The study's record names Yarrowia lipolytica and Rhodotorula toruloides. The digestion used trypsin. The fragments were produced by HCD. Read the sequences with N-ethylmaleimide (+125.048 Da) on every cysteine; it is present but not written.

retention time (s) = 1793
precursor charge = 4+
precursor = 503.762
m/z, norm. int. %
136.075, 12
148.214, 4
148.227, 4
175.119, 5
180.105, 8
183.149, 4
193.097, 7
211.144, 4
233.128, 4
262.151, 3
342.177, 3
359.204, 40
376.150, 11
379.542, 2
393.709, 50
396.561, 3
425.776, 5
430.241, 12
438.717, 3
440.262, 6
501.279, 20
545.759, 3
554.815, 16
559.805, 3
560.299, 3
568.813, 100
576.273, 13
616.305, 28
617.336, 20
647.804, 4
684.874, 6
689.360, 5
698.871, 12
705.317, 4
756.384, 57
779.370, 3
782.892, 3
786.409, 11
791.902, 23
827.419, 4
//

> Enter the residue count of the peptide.
The peptide has 18 residues.

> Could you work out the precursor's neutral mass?
2011.019 Da = 4 × (m/z − 1.00728).

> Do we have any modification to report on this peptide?
The answer is no.

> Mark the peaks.
y1 +R = 175.119, y2 +S = 262.151, y3 +P = 359.204, y3^2 = 180.105, y4 +A = 430.241, y5 +A = 501.279, y6 +D = 616.305, y7 +Y = 779.370, y8^2 +P = 438.717, b8^2 = 440.262, b10^2 +QE = 568.813, b10^3 = 379.542, b11^2 +P = 617.336, b12^2 +Y = 698.871, b13^2 +D = 756.384, b14^2 +A = 791.902, b15^2 +A = 827.419, y3-NH3 = 342.177, b10-H2O^2 = 559.805, b10-NH3^2 = 560.299, b14-H2O^2 = 782.892, internal PI-CO = 183.149, internal PI = 211.144, internal PYD = 376.150, Y immonium = 136.075

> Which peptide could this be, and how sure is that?
GRAVRPIEQEPYDAAPSR (almost certain, 99%)

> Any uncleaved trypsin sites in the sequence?
1 (after R2).

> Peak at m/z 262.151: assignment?
The peak at m/z 262.151 is y2: the last 2 residues (SR), charge 1+.